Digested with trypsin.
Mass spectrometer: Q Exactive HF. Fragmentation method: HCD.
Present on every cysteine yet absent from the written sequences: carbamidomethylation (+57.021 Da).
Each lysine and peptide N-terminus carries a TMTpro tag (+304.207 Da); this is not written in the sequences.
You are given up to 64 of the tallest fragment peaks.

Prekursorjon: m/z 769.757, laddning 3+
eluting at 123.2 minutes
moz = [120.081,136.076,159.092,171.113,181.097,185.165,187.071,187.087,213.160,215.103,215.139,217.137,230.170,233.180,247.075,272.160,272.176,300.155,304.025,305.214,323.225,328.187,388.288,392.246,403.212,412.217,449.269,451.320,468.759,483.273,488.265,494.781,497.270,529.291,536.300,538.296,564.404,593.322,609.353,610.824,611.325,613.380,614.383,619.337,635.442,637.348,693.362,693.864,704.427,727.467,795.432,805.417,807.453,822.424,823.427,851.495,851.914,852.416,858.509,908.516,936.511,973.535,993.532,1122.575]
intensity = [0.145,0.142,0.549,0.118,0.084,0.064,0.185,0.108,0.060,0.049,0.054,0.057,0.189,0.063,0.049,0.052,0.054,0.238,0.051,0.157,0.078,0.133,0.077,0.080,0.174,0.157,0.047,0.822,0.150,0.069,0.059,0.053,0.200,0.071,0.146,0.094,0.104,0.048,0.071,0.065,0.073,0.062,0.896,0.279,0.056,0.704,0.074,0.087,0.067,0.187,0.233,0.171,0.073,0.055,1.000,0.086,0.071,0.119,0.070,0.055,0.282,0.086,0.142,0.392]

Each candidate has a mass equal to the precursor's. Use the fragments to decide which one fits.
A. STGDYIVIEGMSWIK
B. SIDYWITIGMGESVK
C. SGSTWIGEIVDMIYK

The answer is SGSTWIGEIVDMIYK, option C. Matching b and y ions: 3 for A, 2 for B and 13 for C.

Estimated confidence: almost certain, 99%
Ion assignments: immonium Y (136.08), immonium W (159.09), internal IG (171.11), internal IV-CO (185.17), internal GE (187.07), internal IV (213.16), internal VD (215.10), internal DM (247.08), internal IGE (300.16), intact tag (305.21), internal IVD (328.19), b1 (392.25), b2 (449.27), y1 (451.32), b3 (536.30), a4 (609.35), y2 (614.38), b4-H2O (619.34), b4 (637.35), y3 (727.47), a5 (795.43), b5-H2O (805.42), b5 (823.43), y4 (858.51), a6 (908.52), b6 (936.51), y5 (973.54), b7 (993.53), b8 (1122.58)